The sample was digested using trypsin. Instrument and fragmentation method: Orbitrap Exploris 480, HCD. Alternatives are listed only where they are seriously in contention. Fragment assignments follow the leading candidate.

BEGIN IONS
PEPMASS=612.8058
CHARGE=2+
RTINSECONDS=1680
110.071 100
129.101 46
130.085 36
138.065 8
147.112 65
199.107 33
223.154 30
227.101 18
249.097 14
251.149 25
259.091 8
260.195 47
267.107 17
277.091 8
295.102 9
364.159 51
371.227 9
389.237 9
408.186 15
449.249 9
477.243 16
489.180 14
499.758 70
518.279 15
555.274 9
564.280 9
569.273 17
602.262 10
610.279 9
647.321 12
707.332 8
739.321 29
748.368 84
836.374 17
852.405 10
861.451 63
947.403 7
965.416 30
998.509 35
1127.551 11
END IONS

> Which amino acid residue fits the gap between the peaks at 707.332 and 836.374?
It works out to 129.042, which fits glutamate (E) (residue mass 129.043).

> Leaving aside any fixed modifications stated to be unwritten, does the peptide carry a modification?
Nope.

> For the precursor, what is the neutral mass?
In daltons, 1223.597, from (m/z − 1.00728) × 2.

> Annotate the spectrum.
y1 147.112
y2 260.195
y3 389.237
y4 518.279
y5 647.321
y6 748.368
y7 861.451
y8 998.509
y8++ 499.758
y9 1127.551
y9++ 564.280
b2 227.101
b3 364.159
b4 477.243
b6 707.332
b7 836.374
b8 965.416
y1-H2O 129.101
y1-NH3 130.085
y3-H2O 371.227
y9-H2O++ 555.274
b8-H2O 947.403
a2 199.107
a4 449.249
HI-CO internal 223.154
EH-H2O internal 249.097
HI internal 251.149
EE internal 259.091
EH internal 267.107
TEEE internal 489.180
H immonium 110.071

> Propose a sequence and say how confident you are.
PEHITEEELK - confident

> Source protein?
tRNA methyltransferase 10 homolog C (TRMT10C, Q7L0Y3), residues 109 to 118.

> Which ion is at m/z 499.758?
m/z 499.758 corresponds to y8++, i.e. the last 8 residues (HITEEELK), charge 2+.

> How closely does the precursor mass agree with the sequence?
Calculated m/z: 612.8090; error: -5.2 ppm.